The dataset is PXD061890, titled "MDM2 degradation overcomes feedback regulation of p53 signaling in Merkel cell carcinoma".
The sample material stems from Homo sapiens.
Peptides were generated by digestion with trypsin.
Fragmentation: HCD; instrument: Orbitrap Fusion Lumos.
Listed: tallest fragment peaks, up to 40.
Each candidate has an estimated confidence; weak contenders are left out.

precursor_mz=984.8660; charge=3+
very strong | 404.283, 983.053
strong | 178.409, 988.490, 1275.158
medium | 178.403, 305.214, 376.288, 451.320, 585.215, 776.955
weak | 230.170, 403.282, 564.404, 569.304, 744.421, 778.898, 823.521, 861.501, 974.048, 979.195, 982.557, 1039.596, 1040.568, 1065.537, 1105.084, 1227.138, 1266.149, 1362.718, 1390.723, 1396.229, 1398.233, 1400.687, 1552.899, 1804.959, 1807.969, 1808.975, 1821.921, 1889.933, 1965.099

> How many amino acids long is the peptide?
Peptide length = 21 residues.

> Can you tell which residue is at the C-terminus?
Lysine (K)

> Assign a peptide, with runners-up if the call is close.
[TMTpro]-VPNEEDPSLDRPFISEGTTLK[TMTpro] (confidence 0.99)

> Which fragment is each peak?
451.320 is y1 | 564.404 is y2 | 823.521 is y5 | 1039.596 is y7 | 1552.899 is y11 | 776.955 is y11++ | 1965.099 is y15 | 983.053 is y15++ | 1040.568 is y16++ | 1105.084 is y17++ | 1275.158 is y20++ | 404.283 is b1 | 744.421 is b4 | 988.490 is b6 | 1400.687 is b10 | 778.898 is b11++ | 1065.537 is b16++ | 974.048 is y15-H2O++ | 1266.149 is y20-H2O++ | 376.288 is a1 | 979.195 is precursor-NH3+++ | 569.304 is int PSLDR | 585.215 is int PNEED | 305.214 is tag ion